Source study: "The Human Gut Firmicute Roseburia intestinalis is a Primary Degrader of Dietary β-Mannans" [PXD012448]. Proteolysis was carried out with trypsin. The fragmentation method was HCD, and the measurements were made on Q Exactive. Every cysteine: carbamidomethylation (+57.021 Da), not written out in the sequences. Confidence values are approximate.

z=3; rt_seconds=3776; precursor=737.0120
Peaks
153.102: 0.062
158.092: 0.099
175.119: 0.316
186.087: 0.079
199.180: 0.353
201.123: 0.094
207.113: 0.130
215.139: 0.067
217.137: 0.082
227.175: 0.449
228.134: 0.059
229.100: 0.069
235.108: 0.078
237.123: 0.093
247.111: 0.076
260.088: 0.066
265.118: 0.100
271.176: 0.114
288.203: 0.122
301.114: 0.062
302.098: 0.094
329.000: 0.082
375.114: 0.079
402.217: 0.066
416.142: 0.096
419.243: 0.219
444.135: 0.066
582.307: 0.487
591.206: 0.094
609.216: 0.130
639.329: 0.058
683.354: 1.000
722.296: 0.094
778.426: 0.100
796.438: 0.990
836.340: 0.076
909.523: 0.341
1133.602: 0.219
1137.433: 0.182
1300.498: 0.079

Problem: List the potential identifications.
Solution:
1. FSDGSDINADDYLLTYMLR | 0.99

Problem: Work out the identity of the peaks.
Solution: 158.092 is y1-NH3+, 175.119 is y1+, 186.087 is int(NA), 199.180 is int(LL-CO), 207.113 is a2+, 215.139 is int(LT), 227.175 is int(LL), 228.134 is int(IN), 235.108 is b2+, 237.123 is int(TY-CO), 260.088 is int(SDG), 265.118 is int(TY), 271.176 is y2-NH3+, 288.203 is y2+, 301.114 is int(NAD), 302.098 is int(ADD), 375.114 is int(DGSD), 402.217 is y3-NH3+, 416.142 is int(NADD), 419.243 is y3+, 582.307 is y4+, 591.206 is b6-H2O+, 609.216 is b6+, 683.354 is y5+, 722.296 is b7+, 778.426 is y6-H2O+, 796.438 is y6+, 836.340 is b8+, 909.523 is y7+, 1137.433 is b11+, 1300.498 is b12+

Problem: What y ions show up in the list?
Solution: y1, y2, y3, y4, y5, y6 and y7.

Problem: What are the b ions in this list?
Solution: b2, b6, b7, b8, b11 and b12.

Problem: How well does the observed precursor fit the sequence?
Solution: m/z calculated: 737.0088. Resulting error: +4.4 ppm.

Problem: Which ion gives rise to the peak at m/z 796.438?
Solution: What appears at m/z 796.438 is y6+, namely the last 6 residues (LTYMLR), charge 1+.